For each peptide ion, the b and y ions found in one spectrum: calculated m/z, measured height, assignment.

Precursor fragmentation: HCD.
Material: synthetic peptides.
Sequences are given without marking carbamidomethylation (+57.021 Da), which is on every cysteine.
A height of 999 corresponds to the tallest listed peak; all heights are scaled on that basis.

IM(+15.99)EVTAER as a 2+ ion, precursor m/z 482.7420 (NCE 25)
704.357; 999 <y6>
426.200; 458 <y7++>
261.127; 445 <b2>
476.246; 348 <y4>
575.315; 242 <y5>
851.393; 215 <y7>
390.169; 153 <b3>
489.238; 72 <b4>
375.199; 71 <y3>
175.119; 46 <y1>
304.162; 24 <y2>
590.285; 9 <b5>
790.365; 5 <b7>
661.323; 5 <b6>
352.682; 2 <y6++>
238.627; 1 <y4++>

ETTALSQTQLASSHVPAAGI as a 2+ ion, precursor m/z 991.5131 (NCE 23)
428.250; 999 <y5>
1466.760; 987 <y15>
838.442; 675 <y9>
1554.776; 663 <b15>
1251.669; 587 <y13>
909.479; 560 <y10>
897.455; 437 <b18++>
516.266; 414 <b5>
1022.563; 380 <y11>
403.182; 313 <b4>
861.936; 296 <b17++>
1144.584; 288 <b11>
1150.621; 278 <y12>
1379.728; 254 <y14>
1073.547; 229 <b10>
1579.844; 226 <y16>
925.966; 216 <b19++>
751.410; 213 <y8>
876.468; 187 <y18++>
960.463; 166 <b9>
832.405; 163 <b8>
731.357; 141 <b7>
825.944; 129 <y17++>
664.378; 126 <y7>
603.298; 117 <b6>
777.892; 111 <b15++>
790.426; 98 <y16++>
527.319; 85 <y6>
1455.707; 82 <b14>
1231.616; 51 <b12>
332.145; 47 <b3>
733.884; 42 <y15++>
260.160; 38 <y3>
1318.649; 29 <b13>
926.992; 29 <y19++>
132.102; 27 <y1>

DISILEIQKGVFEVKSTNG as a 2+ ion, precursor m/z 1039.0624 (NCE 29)
506.257; 999 <y5>
316.150; 714 <b3>
1001.546; 596 <b18++>
542.318; 534 <b5>
925.007; 485 <y17++>
1165.621; 481 <y11>
671.361; 468 <b6>
429.234; 443 <b4>
605.325; 432 <y6>
1037.526; 432 <y10>
881.436; 387 <y8>
1293.680; 324 <y12>
1196.688; 306 <b11>

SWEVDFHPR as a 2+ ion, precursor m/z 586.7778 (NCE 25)
899.437; 999 <y7>
274.119; 701 <b2>
770.394; 614 <y6>
671.326; 458 <y5>
403.161; 373 <b3>
272.172; 321 <y2>
556.299; 279 <y4>
450.222; 155 <y7++>
409.231; 139 <y3>
901.384; 135 <b7>
543.262; 115 <y8++>
617.257; 64 <b5>
502.230; 49 <b4>
385.701; 34 <y6++>
175.119; 27 <y1>
764.325; 12 <b6>
336.167; 9 <y5++>
1085.516; 8 <y8>

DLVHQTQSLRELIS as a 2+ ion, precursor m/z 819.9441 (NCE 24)
767.423; 999 <b13++>
710.881; 645 <b12++>
656.354; 369 <y11++>
654.339; 146 <b11++>
1046.584; 120 <y9>
465.246; 97 <b4>
593.304; 97 <b5>
1174.643; 82 <y10>
705.889; 68 <y12++>
219.134; 51 <y2>
229.118; 43 <b2>
762.431; 37 <y13++>
817.478; 34 <y7>
617.362; 34 <y5>
694.352; 34 <b6>
945.536; 32 <y8>
110.071; 31 <Imm-H>
106.050; 29 <y1>
589.817; 28 <b10++>
1311.702; 26 <y11>
822.410; 23 <b7>

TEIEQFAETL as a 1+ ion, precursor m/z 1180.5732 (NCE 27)
748.351; 999 <b6>
819.388; 810 <b7>
948.431; 741 <b8>
601.283; 548 <b5>
1049.479; 441 <b9>
708.356; 355 <y6>
473.224; 340 <b4>
344.182; 305 <b3>
231.098; 245 <b2>
580.298; 188 <y5>
837.399; 130 <y7>
950.483; 64 <y8>

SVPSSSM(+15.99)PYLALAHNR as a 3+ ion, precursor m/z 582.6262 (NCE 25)
780.385; 999 <y14++>
731.859; 185 <y13++>
688.343; 120 <y12++>
187.108; 118 <b2>
681.379; 114 <y6>
1054.579; 76 <y9>
497.258; 74 <y4>
527.793; 73 <y9++>
794.463; 68 <y7>
610.342; 65 <y5>
426.221; 58 <y3>
341.193; 35 <y6++>
305.675; 29 <y5++>
644.827; 29 <y11++>
601.311; 25 <y10++>
397.735; 11 <y7++>
249.133; 9 <y4++>
289.162; 9 <y2>
213.614; 7 <y3++>

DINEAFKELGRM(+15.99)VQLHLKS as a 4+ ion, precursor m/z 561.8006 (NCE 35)
672.695; 999 <y17+++>
229.118; 288 <b2>
234.145; 277 <y2>
634.680; 186 <y16+++>
591.666; 180 <y15+++>
713.895; 132 <y12++>
592.832; 92 <y10++>
886.996; 91 <y15++>
347.229; 89 <y3>
649.374; 85 <y11++>
777.943; 80 <y13++>
851.477; 68 <y14++>
567.987; 65 <y14+++>
484.288; 57 <y4>
106.050; 55 <y1>
343.161; 54 <b3>
518.964; 53 <y13+++>
710.389; 50 <y18+++>
476.266; 50 <y12+++>
597.372; 42 <y5>
433.252; 40 <y11+++>
725.430; 36 <y6>
713.717; 35 <b18+++>
242.648; 24 <y4++>
472.204; 17 <b4>
951.517; 16 <y16++>
824.412; 12 <b14++>
564.321; 10 <y9++>
671.019; 10 <b17+++>
880.954; 8 <b15++>
543.241; 7 <b5>

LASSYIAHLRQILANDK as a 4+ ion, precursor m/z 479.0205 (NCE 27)
576.985; 999 <y15+++>
600.664; 501 <y16+++>
639.867; 478 <y11++>
696.410; 410 <y12++>
777.941; 276 <y13++>
185.128; 231 <b2>
604.349; 208 <y10++>
518.963; 204 <y13+++>
821.457; 197 <y14++>
547.974; 180 <y14+++>
479.277; 166 <y8++>
535.819; 93 <y9++>
147.113; 72 <y1>
478.764; 63 <b9++>
447.220; 40 <y4>
864.973; 38 <y15++>
560.304; 33 <y5>
464.609; 32 <y12+++>
262.140; 22 <y2>
522.256; 20 <b5>
403.235; 20 <y10+++>
620.844; 19 <b11++>
801.446; 19 <y7>
677.385; 18 <b12++>
426.914; 17 <y11+++>
376.183; 17 <y3>
589.656; 15 <b16+++>
551.314; 12 <b15+++>
673.388; 10 <y6>

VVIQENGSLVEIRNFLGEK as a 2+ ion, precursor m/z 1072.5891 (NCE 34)
199.144; 999 <b2>
973.521; 552 <y17++>
1105.600; 541 <y9>
976.557; 481 <y8>
1461.806; 459 <y13>
333.177; 417 <y3>
916.979; 393 <y16++>
1575.849; 371 <y14>
1204.668; 369 <y10>
1704.891; 330 <y15>
863.473; 309 <y7>
1317.753; 280 <y11>
147.113; 269 <y1>
1404.785; 218 <y12>
446.261; 193 <y4>
312.228; 183 <b3>
1023.055; 112 <y18++>
852.949; 109 <y15++>
1832.950; 107 <y16>
707.372; 100 <y6>
788.428; 96 <y14++>
569.329; 96 <b5>
731.407; 92 <y13++>
276.155; 91 <y2>
440.287; 88 <b4>

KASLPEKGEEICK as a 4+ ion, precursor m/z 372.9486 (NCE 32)
307.143; 999 <y2>
200.139; 974 <b2>
287.171; 869 <b3>
735.334; 478 <y6>
147.113; 408 <y1>
400.255; 282 <b4>
420.228; 251 <y3>
545.266; 244 <y9++>
863.429; 229 <y7>
363.846; 228 <y9+++>
432.218; 153 <y7++>
549.270; 134 <y4>
992.472; 100 <y8>
496.740; 56 <y8++>
678.313; 41 <y5>
626.351; 25 <b6>
210.617; 18 <y3++>
314.175; 16 <b9+++>
448.227; 12 <b12+++>

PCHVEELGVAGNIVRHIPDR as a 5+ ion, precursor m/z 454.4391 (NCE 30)
624.352; 999 <y11++>
588.833; 842 <y10++>
387.199; 752 <y3>
461.708; 524 <b8++>
446.759; 430 <y7++>
175.119; 332 <y1>
560.323; 315 <y9++>
922.409; 295 <b8>
376.655; 276 <b6++>
503.301; 258 <y8++>
395.150; 221 <b3>
416.570; 201 <y11+++>
702.397; 200 <y13++>
625.346; 186 <y17+++>
752.303; 169 <b6>
511.242; 165 <b9++>
312.134; 142 <b5++>
194.103; 141 <y3++>
468.600; 95 <y13+++>
816.420; 95 <b15++>
392.891; 85 <y10+++>
494.218; 84 <b4>
433.197; 72 <b7++>
623.261; 70 <b5>
500.283; 67 <y4>
590.302; 61 <b16+++>
546.761; 60 <b10++>
397.225; 56 <y6++>
673.886; 56 <y12++>
290.146; 39 <y2>
758.939; 37 <y14++>
865.387; 35 <b7>
250.645; 34 <y4++>
575.271; 33 <b11++>
449.593; 32 <y12+++>
637.342; 32 <y5>
373.884; 25 <y9+++>
335.870; 23 <y8+++>
258.091; 20 <b2>

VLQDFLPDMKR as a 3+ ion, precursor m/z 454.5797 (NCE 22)
575.290; 999 <y9++>
631.832; 361 <y10++>
646.334; 342 <y5>
213.160; 245 <b2>
511.260; 245 <y8++>
323.671; 161 <y5++>
453.747; 63 <y7++>
217.631; 46 <y3++>
603.314; 41 <b5>
906.487; 37 <y7>
759.418; 37 <y6>
380.213; 34 <y6++>
341.218; 32 <b3>
175.119; 30 <y1>
434.254; 30 <y3>
1021.514; 25 <y8>
456.245; 19 <b4>
303.214; 10 <y2>
716.398; 6 <b6>
928.477; 3 <b8>